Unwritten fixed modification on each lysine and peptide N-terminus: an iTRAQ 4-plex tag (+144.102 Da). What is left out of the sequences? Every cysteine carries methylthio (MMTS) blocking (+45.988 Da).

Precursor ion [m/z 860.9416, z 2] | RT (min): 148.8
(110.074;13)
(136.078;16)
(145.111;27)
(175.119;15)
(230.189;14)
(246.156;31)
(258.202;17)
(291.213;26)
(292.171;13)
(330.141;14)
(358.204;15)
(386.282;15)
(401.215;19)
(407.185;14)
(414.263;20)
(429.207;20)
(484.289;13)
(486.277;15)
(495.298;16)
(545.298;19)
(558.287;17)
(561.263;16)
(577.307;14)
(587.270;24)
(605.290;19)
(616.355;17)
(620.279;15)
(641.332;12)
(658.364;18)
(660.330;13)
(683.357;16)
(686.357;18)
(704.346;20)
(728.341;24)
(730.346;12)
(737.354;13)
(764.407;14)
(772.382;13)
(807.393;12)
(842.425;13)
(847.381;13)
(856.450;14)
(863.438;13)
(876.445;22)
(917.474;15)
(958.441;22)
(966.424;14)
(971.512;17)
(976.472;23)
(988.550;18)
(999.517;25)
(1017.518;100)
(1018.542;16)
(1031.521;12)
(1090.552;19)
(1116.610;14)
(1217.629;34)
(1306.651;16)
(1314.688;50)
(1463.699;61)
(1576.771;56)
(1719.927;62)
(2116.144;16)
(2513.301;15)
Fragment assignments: 175.119 y1 | 246.156 y2 | 660.330 y6 | 807.393 y7 | 1017.518 y9 | 1116.610 y10 | 1217.629 y11 | 1314.688 y12 | 1463.699 y13 | 407.185 b2 | 605.290 b4 | 704.346 b5 | 999.517 y9-H2O | 587.270 b4-H2O | 686.357 b5-H2O | 558.287 internal-PIFAE
Putative IDs:
  ICPTVPIFAEVDAR (prob. 99%)
PTMs: only the fixed ones | Mass error: -7.2 ppm | Matched intensity: 35% | Bonds covered: 9 of 13 | Measured neutral mass: 1719.869 Da

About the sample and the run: Source species: Acidithiobacillus ferrooxidans ATCC 53993. Experimental condition: strain: ATCC 53993; material: cells; itraq mix: control (114), adapted to 100 mM CdSO4 (115), 60 min shock in 75 mM CdSO4 (116). Digestion protease: trypsin. Instrument: TripleTOF 5600.